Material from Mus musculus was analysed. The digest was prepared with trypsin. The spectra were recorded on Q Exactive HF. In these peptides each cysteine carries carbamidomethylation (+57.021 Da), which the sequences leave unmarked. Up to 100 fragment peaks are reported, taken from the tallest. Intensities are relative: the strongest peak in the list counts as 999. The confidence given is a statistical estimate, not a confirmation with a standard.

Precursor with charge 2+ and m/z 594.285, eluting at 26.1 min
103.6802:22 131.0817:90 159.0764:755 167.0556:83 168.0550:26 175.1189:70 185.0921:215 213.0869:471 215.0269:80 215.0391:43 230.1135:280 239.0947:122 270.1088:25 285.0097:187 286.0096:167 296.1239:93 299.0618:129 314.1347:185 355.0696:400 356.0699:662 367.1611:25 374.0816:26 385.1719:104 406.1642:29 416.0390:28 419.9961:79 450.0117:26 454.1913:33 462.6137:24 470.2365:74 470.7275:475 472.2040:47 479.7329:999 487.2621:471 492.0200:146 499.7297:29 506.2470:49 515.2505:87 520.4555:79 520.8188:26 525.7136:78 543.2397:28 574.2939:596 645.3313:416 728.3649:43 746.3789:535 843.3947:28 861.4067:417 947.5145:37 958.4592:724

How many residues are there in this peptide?
A total of 12 residues.

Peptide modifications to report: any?
Modifications to report: none.

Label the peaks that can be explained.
{"175.1189": "y1+ +R", "487.2621": "y4+ +PSQ", "574.2939": "y5+ +S", "645.3313": "y6+ +A", "746.3789": "y7+ +T", "861.4067": "y8+ +D", "958.4592": "y9+ +P", "479.7329": "y9++", "515.2505": "y10++ +A", "159.0764": "b2+ +TG", "230.1135": "b3+ +A", "543.2397": "b6+ +PDT", "470.2365": "y4-NH3+", "728.3649": "y7-H2O+", "843.3947": "y8-H2O+", "470.7275": "y9-H2O++", "506.2470": "y10-H2O++", "131.0817": "a2+", "185.0921": "SP internal", "213.0869": "PD internal", "296.1239": "PDT-H2O internal", "314.1347": "PDT internal", "385.1719": "APDT internal", "472.2040": "PDTAS internal"}

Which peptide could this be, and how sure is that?
1) TGAPDTASPSQR - near certain

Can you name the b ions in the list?
b2, b3 and b6.

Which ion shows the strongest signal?
That's y9++ at m/z 479.7329, in other words the last 9 residues (PDTASPSQR), charge 2+.

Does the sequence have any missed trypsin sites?
The peptide contains none.